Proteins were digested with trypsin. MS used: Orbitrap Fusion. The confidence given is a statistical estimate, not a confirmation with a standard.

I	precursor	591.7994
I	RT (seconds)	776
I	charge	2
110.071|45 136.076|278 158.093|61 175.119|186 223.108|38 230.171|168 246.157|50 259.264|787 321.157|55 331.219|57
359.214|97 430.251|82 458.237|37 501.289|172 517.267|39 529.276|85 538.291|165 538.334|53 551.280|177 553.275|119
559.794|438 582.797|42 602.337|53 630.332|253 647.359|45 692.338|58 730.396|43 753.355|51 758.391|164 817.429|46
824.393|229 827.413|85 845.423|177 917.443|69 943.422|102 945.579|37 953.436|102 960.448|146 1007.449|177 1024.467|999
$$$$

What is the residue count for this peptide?
8 residues.

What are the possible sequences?
1) [TMT6plex]-EAAEQSYR (99%)

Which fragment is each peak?
* 136.076 = imm(Y)
* 158.093 = y1-NH3
* 175.119 = y1
* 230.171 = tag ion
* 321.157 = y2-NH3
* 331.219 = a1
* 359.214 = b1
* 430.251 = b2
* 501.289 = b3
* 553.275 = y4
* 582.797 = precursor-H2O++
* 602.337 = a4
* 630.332 = b4
* 730.396 = a5
* 753.355 = y6
* 758.391 = b5
* 817.429 = a6
* 824.393 = y7
* 827.413 = b6-H2O
* 845.423 = b6

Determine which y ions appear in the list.
y1, y4, y6 and y7.

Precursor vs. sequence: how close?
Calculation gives m/z 591.8013, hence an error of -3.1 ppm.